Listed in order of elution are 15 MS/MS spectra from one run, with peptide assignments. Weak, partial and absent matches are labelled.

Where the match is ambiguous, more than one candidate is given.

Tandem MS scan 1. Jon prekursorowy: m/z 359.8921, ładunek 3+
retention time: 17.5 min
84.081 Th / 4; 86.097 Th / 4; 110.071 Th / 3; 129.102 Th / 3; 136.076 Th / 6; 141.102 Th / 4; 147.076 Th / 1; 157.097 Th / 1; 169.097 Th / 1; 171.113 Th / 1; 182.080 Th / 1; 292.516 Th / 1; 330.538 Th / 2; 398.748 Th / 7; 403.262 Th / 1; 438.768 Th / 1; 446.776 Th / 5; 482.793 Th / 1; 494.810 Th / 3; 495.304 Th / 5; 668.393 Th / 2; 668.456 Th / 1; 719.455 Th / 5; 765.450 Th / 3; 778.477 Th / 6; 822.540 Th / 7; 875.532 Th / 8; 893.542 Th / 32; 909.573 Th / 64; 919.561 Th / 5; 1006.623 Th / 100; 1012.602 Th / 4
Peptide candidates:
1) APSHIRRKI (0.85)
Mods: none
Elemental formula: C47H84N18O11
Calculated monoisotopic mass: 1076.6567 Da
Protein match: Large ribosomal subunit protein uL24 (RPL26, P61254)
Taxon: Homo sapiens
Stretches of unproven order: H4-I9
Annotation: 822.54: y6; 909.57: y7; 1006.62: y8; 169.10: b2; 668.46: y5-17; 403.26: y6-17^2+; 446.78: y7-17^2+; 494.81: y8-18^2+; 495.30: y8-17^2+; 141.10: a2; 84.08: immonium K-17; 86.10: immonium L/I; 110.07: immonium H

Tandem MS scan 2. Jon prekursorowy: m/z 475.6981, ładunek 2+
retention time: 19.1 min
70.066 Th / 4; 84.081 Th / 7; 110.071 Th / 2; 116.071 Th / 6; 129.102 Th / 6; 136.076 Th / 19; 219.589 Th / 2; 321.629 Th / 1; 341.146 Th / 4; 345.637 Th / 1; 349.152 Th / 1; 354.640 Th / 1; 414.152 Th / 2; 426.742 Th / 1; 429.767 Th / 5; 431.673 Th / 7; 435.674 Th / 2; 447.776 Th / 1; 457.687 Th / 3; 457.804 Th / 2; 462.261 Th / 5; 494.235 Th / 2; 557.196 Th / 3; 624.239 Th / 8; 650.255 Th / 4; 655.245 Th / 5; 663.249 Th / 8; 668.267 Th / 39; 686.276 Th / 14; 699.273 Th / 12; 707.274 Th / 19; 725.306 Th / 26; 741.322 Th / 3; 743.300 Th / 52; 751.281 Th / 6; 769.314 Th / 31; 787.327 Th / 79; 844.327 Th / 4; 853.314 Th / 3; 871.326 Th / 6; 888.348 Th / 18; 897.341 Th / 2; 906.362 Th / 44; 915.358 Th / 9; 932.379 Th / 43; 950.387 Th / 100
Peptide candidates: unknown

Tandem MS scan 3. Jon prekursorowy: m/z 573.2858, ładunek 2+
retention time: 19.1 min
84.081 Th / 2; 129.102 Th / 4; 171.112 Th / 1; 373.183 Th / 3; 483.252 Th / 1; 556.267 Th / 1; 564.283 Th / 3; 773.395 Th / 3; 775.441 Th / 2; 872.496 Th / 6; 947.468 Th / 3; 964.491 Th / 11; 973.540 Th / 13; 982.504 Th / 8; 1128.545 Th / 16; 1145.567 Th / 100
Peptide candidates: unassigned

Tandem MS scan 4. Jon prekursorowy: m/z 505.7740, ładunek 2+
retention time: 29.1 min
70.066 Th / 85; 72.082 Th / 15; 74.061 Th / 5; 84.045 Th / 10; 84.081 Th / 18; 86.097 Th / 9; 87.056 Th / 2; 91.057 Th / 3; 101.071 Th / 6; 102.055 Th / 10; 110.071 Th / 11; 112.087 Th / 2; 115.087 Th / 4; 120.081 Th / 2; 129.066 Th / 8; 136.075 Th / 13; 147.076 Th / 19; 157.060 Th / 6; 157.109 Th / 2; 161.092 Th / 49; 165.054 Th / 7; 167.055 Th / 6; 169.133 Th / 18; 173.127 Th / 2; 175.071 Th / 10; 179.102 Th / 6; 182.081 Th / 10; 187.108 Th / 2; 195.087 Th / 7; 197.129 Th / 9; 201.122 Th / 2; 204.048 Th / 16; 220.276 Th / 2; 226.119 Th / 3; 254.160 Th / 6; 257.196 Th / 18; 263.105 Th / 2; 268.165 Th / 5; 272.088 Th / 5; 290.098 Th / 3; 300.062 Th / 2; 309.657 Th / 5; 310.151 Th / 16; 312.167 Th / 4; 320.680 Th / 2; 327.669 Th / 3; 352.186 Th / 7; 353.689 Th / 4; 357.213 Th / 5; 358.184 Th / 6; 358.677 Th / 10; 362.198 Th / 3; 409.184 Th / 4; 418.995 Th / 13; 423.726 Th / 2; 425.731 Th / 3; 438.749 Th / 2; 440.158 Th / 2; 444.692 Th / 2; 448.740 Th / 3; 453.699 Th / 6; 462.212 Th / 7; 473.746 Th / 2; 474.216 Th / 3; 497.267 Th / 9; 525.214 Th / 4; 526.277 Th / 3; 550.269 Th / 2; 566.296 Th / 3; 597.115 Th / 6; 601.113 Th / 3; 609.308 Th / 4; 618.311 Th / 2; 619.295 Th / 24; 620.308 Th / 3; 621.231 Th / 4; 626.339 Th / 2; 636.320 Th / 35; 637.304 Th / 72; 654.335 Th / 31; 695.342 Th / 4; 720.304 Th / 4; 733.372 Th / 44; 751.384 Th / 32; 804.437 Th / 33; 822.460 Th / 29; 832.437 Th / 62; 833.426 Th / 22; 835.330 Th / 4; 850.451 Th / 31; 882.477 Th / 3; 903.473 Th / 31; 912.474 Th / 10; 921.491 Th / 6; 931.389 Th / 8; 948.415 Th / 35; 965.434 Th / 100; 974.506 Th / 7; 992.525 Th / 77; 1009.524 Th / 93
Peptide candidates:
1) QPRQGSPVAA (0.90)
Mods: none
Elemental formula: C42H71N15O14
Calculated monoisotopic mass: 1009.5305 Da
Protein match: Insulin-like growth factor 2 mRNA-binding protein 1 (IGF2BP1, Q9NZI8)
Taxon: Homo sapiens
Stretches of unproven order: R3-S6
Annotation: 161.09: y2; 357.21: y4; 882.48: y9; 226.12: b2; 654.34: b6; 327.67: b6^2+; 751.38: b7; 850.45: b8; 425.73: b8^2+; 921.49: b9; 550.27: b5-17; 636.32: b6-18; 637.30: b6-17; 733.37: b7-18; 832.44: b8-18; 833.43: b8-17; 903.47: b9-18; 101.07: a1; 626.34: a6; 822.46: a8; 268.17: internal PVA; 70.07: immonium P; 72.08: immonium V; 84.05: immonium Q-17; 112.09: immonium R-17

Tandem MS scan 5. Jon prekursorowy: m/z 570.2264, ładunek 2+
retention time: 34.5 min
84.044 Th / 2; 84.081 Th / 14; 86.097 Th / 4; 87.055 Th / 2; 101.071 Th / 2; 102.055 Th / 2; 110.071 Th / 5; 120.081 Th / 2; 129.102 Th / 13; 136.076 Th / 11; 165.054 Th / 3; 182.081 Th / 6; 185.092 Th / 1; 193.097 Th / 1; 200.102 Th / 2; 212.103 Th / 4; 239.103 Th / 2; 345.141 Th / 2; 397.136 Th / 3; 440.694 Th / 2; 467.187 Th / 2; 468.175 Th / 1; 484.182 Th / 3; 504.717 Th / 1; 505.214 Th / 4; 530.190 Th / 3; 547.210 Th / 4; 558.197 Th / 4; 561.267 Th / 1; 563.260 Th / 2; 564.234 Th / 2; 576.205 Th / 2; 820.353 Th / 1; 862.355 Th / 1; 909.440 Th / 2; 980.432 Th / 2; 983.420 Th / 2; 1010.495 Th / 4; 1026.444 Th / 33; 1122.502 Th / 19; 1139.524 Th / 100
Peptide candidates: none found

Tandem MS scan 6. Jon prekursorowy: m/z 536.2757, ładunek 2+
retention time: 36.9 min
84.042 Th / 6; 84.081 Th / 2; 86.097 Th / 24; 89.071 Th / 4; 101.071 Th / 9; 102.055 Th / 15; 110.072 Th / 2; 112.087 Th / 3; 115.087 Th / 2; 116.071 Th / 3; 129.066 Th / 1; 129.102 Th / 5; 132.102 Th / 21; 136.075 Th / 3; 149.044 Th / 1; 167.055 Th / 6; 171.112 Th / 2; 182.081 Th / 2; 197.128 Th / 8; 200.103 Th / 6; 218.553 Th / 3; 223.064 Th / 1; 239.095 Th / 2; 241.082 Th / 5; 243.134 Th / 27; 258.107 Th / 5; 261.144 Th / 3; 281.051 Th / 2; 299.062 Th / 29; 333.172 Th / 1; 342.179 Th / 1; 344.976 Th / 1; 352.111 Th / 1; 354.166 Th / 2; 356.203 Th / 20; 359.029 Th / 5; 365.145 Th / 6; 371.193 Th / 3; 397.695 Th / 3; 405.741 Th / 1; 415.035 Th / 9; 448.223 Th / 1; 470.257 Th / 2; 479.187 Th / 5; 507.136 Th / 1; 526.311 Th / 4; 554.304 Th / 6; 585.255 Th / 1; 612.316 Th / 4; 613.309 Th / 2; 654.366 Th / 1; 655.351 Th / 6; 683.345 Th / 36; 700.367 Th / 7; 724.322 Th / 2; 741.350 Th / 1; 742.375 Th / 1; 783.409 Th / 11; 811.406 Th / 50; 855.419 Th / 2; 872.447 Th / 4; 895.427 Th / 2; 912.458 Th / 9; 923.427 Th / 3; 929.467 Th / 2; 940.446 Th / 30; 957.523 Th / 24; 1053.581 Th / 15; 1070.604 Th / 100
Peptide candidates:
1) AQRPTEQEL (0.90)
Mods: none
Elemental formula: C44H74N14O17
Calculated monoisotopic mass: 1070.5356 Da
Protein match: Activator of basal transcription 1 (ABT1, Q9ULW3)
Taxon: Homo sapiens
Stretches of unproven order: A1-Q2, P4-T5
Annotation: 132.10: y1; 261.14: y2; 872.45: y7; 200.10: b2; 356.20: b3; 554.30: b5; 683.35: b6; 342.18: b6^2+; 811.41: b7; 940.45: b8; 243.13: y2-18; 371.19: y3-18; 855.42: y7-17; 333.17: b6-18^2+; 397.70: b7-17^2+; 923.43: b8-17; 526.31: a5; 655.35: a6; 783.41: a7; 912.46: a8; 258.11: internal EQ; 585.26: internal PTEQE; 86.10: immonium L/I; 101.07: immonium Q; 102.06: immonium E; 112.09: immonium R-17

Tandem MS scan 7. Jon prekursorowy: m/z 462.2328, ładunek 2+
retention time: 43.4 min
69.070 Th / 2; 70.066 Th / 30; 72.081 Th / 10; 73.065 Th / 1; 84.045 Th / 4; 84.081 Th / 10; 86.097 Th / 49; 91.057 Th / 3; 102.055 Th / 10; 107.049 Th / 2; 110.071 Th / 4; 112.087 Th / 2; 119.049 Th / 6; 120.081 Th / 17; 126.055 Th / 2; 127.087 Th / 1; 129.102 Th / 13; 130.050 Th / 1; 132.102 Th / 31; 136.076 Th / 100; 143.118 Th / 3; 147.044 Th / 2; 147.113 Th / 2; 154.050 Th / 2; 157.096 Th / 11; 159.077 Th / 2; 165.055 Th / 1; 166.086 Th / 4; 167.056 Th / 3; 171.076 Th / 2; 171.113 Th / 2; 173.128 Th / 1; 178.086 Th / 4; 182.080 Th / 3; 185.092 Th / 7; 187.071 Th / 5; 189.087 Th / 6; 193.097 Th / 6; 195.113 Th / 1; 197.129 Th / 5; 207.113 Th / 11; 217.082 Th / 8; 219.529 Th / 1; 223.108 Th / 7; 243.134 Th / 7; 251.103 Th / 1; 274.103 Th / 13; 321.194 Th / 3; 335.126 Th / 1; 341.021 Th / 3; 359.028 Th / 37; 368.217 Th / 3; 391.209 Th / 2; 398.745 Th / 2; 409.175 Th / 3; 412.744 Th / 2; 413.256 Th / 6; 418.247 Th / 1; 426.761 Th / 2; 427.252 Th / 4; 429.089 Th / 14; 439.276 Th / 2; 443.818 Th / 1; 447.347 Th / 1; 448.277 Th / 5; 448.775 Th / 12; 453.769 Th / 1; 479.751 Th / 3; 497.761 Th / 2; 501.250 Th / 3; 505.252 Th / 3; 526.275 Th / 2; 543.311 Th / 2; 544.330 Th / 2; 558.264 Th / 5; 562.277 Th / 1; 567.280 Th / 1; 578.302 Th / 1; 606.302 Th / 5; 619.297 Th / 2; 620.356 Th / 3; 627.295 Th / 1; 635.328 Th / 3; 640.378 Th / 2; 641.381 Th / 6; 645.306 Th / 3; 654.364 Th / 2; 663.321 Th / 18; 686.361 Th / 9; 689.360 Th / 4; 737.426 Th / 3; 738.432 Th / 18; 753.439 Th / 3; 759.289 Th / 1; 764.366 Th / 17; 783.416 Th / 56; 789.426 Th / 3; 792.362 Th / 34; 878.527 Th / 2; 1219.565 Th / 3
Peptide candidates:
1) SFRNTGEI (0.90)
Mods: none
Elemental formula: C39H62N12O14
Calculated monoisotopic mass: 922.4508 Da
Protein match: Transaldolase (TALDO1, P37837)
Taxon: Homo sapiens
Stretches of unproven order: S1-F2
Annotation: 132.10: y1; 689.36: y6; 391.21: b3; 505.25: b4; 606.30: b5; 663.32: b6; 792.36: b7; 243.13: y2-18; 645.31: b6-18; 207.11: a2; 578.30: a5; 635.33: a6; 764.37: a7; 84.05: immonium E-18; 86.10: immonium L/I; 102.06: immonium E; 112.09: immonium R-17; 120.08: immonium F

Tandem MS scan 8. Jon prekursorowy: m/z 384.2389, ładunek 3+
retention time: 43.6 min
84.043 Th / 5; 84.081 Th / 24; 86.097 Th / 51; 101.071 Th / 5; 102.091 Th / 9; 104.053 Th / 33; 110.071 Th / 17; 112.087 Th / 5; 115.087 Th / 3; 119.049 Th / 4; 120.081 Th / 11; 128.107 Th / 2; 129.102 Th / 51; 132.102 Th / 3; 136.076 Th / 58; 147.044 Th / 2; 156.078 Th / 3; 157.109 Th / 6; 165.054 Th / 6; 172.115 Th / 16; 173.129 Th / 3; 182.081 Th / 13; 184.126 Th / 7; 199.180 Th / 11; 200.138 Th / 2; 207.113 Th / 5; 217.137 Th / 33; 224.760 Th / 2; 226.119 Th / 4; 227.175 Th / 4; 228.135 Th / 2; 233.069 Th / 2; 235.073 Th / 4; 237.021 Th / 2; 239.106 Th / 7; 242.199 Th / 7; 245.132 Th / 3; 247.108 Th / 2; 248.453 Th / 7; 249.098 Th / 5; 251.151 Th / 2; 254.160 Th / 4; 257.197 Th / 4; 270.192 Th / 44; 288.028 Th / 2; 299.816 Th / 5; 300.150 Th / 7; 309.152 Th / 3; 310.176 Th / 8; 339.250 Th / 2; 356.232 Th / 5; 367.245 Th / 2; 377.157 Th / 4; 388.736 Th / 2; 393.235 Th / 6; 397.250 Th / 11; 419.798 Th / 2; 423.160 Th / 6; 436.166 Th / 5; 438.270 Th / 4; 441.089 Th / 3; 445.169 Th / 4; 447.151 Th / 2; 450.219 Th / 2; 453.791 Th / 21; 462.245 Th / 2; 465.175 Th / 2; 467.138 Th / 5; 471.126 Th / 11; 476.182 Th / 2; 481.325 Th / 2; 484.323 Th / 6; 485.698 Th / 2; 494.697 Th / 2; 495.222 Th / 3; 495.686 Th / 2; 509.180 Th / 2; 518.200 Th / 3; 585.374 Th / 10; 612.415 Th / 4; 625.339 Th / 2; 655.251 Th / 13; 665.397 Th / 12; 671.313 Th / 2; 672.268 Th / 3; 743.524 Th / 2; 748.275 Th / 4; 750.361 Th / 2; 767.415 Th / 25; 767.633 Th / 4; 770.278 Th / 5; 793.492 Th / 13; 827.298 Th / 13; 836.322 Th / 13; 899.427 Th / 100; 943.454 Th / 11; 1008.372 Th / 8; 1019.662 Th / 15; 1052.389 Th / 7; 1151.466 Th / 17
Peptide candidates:
1) MIIKNLKKY (0.98)
Mods: none
Elemental formula: C54H95N13O12S
Calculated monoisotopic mass: 1149.6944 Da
Protein match: Cilia- and flagella-associated protein 20 (CFAP20, Q9Y6A4)
Taxon: Homo sapiens
Stretches of unproven order: N5-L6
Annotation: 182.08: y1; 310.18: y2; 438.27: y3; 665.40: y5; 793.49: y6; 397.25: y6^2+; 453.79: y7^2+; 1019.66: y8; 245.13: b2; 388.74: y6-17^2+; 217.14: a2; 484.32: internal KNLK; 84.08: immonium K-17; 86.10: immonium L/I; 104.05: immonium M; 136.08: immonium Y

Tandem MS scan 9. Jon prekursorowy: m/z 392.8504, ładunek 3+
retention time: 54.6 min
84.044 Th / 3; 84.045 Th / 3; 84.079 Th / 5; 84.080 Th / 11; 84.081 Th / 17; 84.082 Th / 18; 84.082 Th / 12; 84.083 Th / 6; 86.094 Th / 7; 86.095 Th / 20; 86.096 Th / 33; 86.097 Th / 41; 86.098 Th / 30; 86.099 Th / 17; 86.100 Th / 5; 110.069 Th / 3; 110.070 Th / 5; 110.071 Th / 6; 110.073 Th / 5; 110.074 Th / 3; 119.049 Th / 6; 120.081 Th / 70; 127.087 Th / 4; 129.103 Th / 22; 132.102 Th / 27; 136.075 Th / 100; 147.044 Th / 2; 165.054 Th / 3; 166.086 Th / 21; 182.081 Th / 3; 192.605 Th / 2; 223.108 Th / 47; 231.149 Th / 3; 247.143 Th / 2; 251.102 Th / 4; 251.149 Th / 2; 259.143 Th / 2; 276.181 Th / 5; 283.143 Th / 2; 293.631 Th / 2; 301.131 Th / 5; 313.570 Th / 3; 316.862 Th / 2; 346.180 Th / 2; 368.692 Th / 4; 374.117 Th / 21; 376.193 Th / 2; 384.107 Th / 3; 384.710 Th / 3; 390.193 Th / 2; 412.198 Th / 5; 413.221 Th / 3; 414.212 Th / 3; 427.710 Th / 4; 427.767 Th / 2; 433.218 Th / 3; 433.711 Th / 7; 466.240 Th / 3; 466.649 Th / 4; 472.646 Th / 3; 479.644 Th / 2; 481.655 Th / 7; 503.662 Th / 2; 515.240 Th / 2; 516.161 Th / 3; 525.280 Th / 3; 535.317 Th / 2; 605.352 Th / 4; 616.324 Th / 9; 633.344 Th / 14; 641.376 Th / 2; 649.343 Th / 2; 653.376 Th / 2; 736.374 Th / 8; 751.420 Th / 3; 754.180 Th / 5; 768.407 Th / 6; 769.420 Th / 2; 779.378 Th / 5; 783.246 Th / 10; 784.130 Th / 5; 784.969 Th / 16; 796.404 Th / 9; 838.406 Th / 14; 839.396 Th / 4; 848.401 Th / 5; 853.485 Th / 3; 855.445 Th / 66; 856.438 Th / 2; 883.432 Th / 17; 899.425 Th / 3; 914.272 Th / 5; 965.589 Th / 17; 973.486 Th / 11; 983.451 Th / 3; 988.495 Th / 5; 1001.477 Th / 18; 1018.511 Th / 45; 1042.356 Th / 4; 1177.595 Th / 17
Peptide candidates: unidentified

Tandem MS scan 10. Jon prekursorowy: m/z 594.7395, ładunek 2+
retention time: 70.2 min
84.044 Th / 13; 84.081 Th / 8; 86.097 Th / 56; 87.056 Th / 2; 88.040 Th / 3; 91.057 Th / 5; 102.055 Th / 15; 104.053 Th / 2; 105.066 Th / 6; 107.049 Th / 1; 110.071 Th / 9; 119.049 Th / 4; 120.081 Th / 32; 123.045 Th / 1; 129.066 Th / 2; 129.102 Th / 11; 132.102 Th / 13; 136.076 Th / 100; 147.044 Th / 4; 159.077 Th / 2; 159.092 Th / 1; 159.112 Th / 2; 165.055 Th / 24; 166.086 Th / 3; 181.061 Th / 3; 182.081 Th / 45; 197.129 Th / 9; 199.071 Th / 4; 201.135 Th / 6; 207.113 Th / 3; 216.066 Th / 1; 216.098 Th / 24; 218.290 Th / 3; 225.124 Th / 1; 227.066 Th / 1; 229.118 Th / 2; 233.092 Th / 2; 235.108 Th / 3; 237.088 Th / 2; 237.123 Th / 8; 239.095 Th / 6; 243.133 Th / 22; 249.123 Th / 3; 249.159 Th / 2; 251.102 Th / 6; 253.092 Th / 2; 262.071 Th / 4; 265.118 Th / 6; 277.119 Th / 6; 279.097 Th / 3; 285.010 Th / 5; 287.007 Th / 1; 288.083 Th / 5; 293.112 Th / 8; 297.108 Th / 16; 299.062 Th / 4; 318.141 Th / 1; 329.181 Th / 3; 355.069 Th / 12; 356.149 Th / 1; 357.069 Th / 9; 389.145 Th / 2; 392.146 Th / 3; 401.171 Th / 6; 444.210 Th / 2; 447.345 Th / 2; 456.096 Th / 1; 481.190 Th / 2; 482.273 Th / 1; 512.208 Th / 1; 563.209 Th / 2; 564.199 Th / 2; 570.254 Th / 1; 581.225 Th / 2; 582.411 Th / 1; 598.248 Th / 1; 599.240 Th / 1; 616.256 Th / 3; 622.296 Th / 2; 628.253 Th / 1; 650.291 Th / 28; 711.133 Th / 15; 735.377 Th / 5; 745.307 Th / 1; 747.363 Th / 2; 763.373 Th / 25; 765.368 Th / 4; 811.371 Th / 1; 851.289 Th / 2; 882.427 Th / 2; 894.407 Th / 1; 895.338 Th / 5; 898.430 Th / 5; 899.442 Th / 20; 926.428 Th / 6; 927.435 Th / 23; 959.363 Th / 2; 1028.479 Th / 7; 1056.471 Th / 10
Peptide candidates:
1) SQIDGDFEDY (0.95)
Mods: none
Elemental formula: C51H69N11O22
Calculated monoisotopic mass: 1187.4619 Da
Protein match: ATP-binding cassette sub-family F member 1 (ABCF1, Q8NE71)
Taxon: Homo sapiens
Stretches of unproven order: S1-Q2, G5-D6, F7-E8
Annotation: 182.08: y1; 297.11: y2; 216.10: b2; 329.18: b3; 444.21: b4; 616.26: b6; 279.10: y2-18; 199.07: b2-17; 598.25: b6-18; 288.08: internal DGD; 392.15: internal DFE; 84.04: immonium E-18; 86.10: immonium L/I; 88.04: immonium D; 102.06: immonium E; 120.08: immonium F; 136.08: immonium Y

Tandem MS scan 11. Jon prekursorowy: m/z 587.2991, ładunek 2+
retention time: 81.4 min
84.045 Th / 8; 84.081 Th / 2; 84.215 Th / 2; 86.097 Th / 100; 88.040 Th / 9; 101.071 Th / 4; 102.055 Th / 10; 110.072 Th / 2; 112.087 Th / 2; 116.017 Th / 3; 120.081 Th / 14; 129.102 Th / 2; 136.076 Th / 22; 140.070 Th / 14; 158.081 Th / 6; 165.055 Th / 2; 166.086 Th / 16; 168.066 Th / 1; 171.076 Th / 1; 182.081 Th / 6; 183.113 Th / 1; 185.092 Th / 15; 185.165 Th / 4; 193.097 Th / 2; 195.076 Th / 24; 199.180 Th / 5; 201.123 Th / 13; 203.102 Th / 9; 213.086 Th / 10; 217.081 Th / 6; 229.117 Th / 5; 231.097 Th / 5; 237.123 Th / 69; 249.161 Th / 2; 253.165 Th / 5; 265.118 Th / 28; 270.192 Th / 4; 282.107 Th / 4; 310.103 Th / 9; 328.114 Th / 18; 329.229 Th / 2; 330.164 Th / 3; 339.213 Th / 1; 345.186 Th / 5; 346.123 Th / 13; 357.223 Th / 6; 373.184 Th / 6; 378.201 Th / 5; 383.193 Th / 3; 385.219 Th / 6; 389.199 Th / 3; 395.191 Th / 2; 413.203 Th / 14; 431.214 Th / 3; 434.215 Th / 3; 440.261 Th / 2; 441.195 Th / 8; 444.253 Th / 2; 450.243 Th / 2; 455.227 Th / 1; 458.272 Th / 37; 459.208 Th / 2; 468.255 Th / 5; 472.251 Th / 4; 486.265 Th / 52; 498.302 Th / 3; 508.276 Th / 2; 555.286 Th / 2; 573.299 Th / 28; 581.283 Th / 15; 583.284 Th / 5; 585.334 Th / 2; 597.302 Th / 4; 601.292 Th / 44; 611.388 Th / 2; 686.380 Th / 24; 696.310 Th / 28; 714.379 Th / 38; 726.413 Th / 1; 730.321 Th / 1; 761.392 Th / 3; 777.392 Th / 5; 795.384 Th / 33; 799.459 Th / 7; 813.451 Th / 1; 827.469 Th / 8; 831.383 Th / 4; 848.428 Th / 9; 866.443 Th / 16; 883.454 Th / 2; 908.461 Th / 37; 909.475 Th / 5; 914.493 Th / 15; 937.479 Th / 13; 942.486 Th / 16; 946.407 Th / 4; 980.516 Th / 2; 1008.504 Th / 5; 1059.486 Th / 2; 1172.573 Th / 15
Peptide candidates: unidentified

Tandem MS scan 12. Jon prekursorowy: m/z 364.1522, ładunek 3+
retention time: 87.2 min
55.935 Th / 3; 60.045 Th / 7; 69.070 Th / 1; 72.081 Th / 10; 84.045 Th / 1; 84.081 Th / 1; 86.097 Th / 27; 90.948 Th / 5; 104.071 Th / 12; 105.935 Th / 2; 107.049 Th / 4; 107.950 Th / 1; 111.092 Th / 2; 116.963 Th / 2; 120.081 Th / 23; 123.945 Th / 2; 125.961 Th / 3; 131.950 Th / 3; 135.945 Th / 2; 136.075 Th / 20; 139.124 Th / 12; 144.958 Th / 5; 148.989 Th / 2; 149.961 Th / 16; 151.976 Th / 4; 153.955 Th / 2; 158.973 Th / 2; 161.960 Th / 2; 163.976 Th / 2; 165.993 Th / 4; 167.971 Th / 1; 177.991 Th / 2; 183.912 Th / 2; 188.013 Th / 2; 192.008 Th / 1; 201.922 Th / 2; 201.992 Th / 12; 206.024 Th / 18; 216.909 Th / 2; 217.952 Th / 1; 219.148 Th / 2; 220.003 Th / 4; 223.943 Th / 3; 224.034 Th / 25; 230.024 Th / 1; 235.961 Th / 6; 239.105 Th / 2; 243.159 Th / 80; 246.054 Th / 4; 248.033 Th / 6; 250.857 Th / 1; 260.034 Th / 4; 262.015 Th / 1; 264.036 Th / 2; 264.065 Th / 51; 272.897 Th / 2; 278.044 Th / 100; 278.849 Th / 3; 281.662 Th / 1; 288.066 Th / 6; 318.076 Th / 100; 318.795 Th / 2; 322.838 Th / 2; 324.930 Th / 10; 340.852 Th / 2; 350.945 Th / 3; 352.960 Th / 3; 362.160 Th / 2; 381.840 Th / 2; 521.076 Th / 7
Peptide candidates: no confident match

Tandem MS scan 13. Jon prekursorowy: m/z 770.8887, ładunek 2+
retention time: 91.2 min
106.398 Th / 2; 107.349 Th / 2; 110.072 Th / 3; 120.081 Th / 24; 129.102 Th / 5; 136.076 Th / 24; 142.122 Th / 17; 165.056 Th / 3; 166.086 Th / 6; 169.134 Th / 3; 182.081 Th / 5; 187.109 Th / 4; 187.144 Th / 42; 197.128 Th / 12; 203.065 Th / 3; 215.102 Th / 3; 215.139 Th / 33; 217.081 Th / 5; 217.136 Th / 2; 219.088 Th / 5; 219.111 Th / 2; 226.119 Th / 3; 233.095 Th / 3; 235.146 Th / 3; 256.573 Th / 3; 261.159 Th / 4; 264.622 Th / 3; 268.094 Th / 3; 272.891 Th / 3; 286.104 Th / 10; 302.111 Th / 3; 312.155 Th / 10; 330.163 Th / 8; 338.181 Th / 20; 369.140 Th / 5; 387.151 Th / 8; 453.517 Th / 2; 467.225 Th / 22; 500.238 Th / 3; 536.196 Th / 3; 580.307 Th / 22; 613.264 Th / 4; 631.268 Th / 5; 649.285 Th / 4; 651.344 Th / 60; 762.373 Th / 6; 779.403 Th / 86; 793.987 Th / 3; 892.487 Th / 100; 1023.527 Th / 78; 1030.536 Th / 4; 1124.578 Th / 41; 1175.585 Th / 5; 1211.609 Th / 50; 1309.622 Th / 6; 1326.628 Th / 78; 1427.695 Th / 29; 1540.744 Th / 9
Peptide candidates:
1) ITDSTMLQAIERY (0.99)
Mods: none
Elemental formula: C66H109N17O23S
Calculated monoisotopic mass: 1539.7603 Da
Protein match: Coatomer subunit gamma-1 (COPG1, Q9Y678)
Taxon: Homo sapiens
Stretches of unproven order: none
Annotation: 182.08: y1; 338.18: y2; 467.23: y3; 580.31: y4; 651.34: y5; 779.40: y6; 892.49: y7; 1023.53: y8; 1124.58: y9; 1211.61: y10; 1326.63: y11; 1427.70: y12; 215.14: b2; 330.16: b3; 649.29: b6; 762.37: b7; 1309.62: y11-17; 197.13: b2-18; 312.16: b3-18; 500.24: b5-18; 631.27: b6-18; 187.14: a2; 203.07: internal DS; 217.08: internal TD; 233.10: internal TM; 136.08: immonium Y

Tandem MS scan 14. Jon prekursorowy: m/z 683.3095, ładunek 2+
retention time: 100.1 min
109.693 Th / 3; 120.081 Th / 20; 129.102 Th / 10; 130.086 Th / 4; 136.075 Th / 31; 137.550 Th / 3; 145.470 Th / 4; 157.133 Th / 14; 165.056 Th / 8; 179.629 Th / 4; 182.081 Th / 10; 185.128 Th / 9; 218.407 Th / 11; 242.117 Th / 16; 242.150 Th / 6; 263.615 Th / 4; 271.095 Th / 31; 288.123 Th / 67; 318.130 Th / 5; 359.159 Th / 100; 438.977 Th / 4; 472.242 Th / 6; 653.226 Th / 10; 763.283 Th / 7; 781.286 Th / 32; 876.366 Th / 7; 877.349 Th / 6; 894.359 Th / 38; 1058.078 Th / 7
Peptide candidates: no confident match

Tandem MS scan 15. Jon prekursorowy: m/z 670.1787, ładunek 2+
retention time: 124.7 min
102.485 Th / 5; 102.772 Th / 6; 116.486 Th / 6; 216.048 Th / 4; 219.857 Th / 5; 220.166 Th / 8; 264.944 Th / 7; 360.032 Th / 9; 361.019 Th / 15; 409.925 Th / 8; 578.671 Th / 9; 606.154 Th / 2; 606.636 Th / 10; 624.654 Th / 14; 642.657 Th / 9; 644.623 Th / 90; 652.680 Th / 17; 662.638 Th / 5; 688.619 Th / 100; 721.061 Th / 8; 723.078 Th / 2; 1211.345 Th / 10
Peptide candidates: no peptide assigned

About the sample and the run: The biological source of the sample is Homo sapiens. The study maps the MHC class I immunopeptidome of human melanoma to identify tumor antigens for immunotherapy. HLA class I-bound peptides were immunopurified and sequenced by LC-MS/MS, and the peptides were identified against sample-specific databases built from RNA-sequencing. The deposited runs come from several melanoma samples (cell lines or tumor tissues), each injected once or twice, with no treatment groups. Experimental condition: extract: MHC class I immunoprecipitated peptides. A protease was not used on the sample before the peptides were measured. Instrument of acquisition: orbitrap.